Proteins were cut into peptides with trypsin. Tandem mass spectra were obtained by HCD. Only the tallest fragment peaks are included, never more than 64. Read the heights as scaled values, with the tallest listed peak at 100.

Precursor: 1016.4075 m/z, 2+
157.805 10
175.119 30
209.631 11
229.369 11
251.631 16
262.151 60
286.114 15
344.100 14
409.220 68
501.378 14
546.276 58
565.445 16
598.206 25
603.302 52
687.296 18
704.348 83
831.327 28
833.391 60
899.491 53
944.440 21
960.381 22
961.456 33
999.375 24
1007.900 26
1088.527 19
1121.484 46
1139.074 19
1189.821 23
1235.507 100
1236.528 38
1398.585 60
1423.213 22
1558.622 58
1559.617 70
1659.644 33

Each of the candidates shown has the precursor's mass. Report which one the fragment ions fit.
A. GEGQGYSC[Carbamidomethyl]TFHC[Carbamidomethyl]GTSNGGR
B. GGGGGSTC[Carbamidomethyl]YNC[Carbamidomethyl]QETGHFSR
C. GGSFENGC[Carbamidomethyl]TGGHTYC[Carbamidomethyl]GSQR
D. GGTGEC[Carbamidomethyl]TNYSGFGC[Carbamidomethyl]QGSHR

Choice B (GGGGGSTC[Carbamidomethyl]YNC[Carbamidomethyl]QETGHFSR). Matched ions (b and y): 1 for A, 14 for B, 1 for C and 1 for D.

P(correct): 99%
Peak labels: y10 at 1235.507; y6 at 704.348; y12+i at 1559.617; y3 at 409.220; y2 at 262.151; y7 at 833.391; y11 at 1398.585; y12 at 1558.622; y4 at 546.276; y5 at 603.302; y9 at 1121.484; y13 at 1659.644; y8 at 961.456; y1 at 175.119; precursor-NH3^2 at 1007.900; y8-NH3 at 944.440; b5 at 286.114